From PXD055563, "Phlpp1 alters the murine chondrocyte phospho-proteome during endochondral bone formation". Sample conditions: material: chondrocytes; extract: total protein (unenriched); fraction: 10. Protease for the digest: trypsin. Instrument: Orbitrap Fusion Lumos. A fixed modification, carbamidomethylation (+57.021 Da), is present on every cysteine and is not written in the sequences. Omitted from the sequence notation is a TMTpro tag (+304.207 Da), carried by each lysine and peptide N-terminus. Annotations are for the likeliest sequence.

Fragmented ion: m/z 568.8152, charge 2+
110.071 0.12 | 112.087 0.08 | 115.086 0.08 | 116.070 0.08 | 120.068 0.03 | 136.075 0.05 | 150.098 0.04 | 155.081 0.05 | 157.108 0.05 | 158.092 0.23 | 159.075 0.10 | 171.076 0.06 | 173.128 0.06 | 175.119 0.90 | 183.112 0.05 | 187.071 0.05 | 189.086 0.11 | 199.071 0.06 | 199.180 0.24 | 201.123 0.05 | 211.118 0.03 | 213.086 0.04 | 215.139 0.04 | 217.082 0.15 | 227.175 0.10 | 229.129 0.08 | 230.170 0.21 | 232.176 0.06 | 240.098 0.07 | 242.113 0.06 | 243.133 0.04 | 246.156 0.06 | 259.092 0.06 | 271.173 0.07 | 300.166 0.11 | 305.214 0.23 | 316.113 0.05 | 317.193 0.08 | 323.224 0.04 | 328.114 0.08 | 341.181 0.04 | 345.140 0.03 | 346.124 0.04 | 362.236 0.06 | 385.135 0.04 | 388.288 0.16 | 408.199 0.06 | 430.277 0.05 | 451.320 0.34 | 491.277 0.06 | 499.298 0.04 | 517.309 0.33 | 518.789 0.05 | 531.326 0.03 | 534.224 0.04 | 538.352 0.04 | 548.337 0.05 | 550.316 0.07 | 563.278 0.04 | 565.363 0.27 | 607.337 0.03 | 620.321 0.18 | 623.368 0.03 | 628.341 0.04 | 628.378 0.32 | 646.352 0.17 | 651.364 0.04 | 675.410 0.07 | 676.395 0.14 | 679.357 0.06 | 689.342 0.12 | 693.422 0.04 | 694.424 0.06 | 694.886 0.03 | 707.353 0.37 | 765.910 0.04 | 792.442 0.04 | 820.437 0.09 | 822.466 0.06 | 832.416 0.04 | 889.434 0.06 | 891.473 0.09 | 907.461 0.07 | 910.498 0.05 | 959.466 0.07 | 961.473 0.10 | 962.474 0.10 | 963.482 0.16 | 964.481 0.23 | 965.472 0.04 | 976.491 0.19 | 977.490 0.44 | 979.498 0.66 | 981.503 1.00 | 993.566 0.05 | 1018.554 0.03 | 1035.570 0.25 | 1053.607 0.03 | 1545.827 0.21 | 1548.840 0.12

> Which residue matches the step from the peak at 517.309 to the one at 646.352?
It works out to 129.043, which fits glutamate (E) (residue mass 129.043).

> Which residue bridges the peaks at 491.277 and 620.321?
The separation is 129.044, consistent with glutamate (E) at residue mass 129.043.

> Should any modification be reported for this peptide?
No, nothing to report.

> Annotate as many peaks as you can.
112.087 immonium R-NH3, 157.108 y1-H2O, 158.092 y1-NH3, 175.119 y1, 229.129 y2-NH3, 246.156 y2, 300.166 y3-NH3, 305.214 intact tag, 317.193 y3, 328.114 int(EES-H2O), 346.124 int(EES), 362.236 b1, 430.277 y4, 491.277 b2, 499.298 y5-H2O, 517.309 y5, 620.321 b3, 628.341 y6-H2O, 646.352 y6, 679.357 a4, 689.342 b4-H2O, 707.353 b4, 792.442 a5, 820.437 b5, 891.473 b6

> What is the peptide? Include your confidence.
* GEESIAAR [firm]
Likely also present: TSGTPGNRPGSVIR, charge 3, m/z 568.32; its peaks: 531.326 y5, 550.316 b3, 628.378 y6, 651.364 b4